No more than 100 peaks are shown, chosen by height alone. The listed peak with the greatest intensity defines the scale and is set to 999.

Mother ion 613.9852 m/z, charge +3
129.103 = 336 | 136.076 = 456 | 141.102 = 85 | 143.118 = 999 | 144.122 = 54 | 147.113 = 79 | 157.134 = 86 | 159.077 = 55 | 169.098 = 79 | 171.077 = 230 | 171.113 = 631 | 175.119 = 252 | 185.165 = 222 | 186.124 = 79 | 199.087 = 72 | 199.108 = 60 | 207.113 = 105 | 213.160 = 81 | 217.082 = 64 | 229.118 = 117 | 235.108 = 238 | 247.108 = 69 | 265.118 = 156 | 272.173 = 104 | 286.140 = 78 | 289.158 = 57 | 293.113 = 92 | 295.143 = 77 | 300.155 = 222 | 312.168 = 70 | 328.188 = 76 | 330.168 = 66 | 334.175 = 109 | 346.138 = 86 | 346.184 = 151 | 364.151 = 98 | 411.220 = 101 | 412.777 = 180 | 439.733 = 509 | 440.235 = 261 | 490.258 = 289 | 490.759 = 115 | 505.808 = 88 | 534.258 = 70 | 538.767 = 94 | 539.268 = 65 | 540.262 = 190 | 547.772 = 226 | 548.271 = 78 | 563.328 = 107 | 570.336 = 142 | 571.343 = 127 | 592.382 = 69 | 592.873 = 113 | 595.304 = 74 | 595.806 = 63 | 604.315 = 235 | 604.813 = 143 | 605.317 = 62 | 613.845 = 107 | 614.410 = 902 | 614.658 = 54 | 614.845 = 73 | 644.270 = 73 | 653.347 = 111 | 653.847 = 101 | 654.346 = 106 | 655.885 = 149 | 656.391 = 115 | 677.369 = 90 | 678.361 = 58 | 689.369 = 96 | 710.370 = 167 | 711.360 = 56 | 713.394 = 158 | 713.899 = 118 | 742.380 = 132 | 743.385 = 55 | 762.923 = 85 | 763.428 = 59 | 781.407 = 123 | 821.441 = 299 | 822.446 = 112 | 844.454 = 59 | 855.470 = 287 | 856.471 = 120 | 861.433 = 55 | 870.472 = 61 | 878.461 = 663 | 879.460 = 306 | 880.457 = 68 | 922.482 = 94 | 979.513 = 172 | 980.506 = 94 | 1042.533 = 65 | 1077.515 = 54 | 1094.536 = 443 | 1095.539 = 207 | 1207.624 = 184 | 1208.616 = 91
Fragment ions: 136.076 = imm. Y, 141.102 = int(PA-CO), 143.118 = a2+, 144.122 = a2+ 13C, 169.098 = int(PA), 171.113 = b2+, 175.119 = y1+, 185.165 = int(VI-CO), 199.108 = int(TP), 207.113 = int(YA-CO), 213.160 = int(VI), 217.082 = int(DT), 229.118 = int(ID), 235.108 = int(YA), 265.118 = int(EY-CO), 293.113 = int(EY), 300.155 = b3+, 328.188 = int(VID), 330.168 = int(IDT), 334.175 = int(YAV), 346.138 = int(EYA-H2O), 346.184 = y3+, 364.151 = int(EYA), 439.733 = y8++, 440.235 = y8++ 13C, 490.258 = y9++, 490.759 = y9++ 13C, 534.258 = b5+, 538.767 = y10-H2O++, 539.268 = y10-H2O++ 13C, 540.262 = y4+, 547.772 = y10++, 548.271 = y10++ 13C, 595.304 = y11-H2O++, 595.806 = y11-H2O++ 13C, 604.315 = y11++, 604.813 = y11++ 13C, 605.317 = y11++ 13C2, 653.347 = y5+, 689.369 = y13++, 710.370 = y6+, 781.407 = y7+, 861.433 = b8+, 878.461 = y8+, 879.460 = y8+ 13C, 880.457 = y8+ 13C2, 979.513 = y9+, 1077.515 = y10-NH3+, 1094.536 = y10+, 1095.539 = y10+ 13C, 1207.624 = y11+
Sequences that fit:
- GLEYAVIDTPAGLH[Carbamidomethyl]GNR - fair, 75%
- none of these - speculative, 25%

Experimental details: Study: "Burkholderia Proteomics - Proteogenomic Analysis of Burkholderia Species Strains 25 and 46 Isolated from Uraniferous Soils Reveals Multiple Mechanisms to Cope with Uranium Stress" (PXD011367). The specimen is from Burkholderia sp. H5.7(2011). Conditions of this sample: strain: SRS-46; genome: SAMN08567954; material: cells; treatment: uranyl nitrate; dose: 1000 µM uranium; time: 1 day; medium: 4 M medium with 0.04% yeast extract. Proteins were cut into peptides with trypsin. Data were collected on Q Exactive.